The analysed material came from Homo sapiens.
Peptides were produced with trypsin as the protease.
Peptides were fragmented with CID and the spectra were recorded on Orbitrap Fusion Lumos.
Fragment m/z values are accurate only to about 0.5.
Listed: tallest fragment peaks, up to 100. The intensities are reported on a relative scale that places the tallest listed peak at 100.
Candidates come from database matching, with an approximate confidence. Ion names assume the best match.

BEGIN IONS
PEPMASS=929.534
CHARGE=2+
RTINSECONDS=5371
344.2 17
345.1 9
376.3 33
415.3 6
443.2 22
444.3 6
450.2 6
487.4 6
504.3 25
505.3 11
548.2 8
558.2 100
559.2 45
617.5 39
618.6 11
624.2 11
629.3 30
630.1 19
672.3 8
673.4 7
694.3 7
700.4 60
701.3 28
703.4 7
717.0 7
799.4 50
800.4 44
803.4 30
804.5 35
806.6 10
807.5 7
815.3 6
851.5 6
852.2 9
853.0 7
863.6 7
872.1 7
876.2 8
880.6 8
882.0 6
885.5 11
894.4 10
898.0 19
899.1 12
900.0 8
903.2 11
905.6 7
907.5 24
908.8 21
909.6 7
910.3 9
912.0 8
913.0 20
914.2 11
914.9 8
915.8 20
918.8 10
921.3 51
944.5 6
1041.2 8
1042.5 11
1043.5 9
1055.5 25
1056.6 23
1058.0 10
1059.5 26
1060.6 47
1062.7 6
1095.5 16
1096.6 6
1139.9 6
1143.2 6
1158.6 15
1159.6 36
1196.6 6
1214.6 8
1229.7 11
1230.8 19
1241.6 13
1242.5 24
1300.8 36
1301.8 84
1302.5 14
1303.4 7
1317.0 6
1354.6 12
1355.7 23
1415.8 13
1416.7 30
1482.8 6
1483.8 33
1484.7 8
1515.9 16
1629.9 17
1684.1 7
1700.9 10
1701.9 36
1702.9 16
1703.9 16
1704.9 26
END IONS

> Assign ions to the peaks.
344.2 = b1, 376.3 = y1, 415.3 = a2, 443.2 = b2, 444.3 = b2 isotope, 487.4 = y2-NH3, 504.3 = y2, 505.3 = y2 isotope, 558.2 = b3, 559.2 = b3 isotope, 617.5 = y3, 618.6 = y3 isotope, 629.3 = b4, 672.3 = a5, 700.4 = b5, 701.3 = b5 isotope, 799.4 = b6, 803.4 = y4, 921.3 = precursor-NH3++, 1055.5 = b8, 1059.5 = y6, 1158.6 = y7, 1229.7 = y8, 1241.6 = b9, 1300.8 = y9, 1354.6 = b10, 1415.8 = y10, 1482.8 = b11

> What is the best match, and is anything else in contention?
(+229.16)-NVDAAVQQWLQK(+229.16), almost certain, 99%

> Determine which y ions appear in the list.
y1, y2, y3, y4, y6, y7, y8, y9 and y10.

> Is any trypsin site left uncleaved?
Count: 0.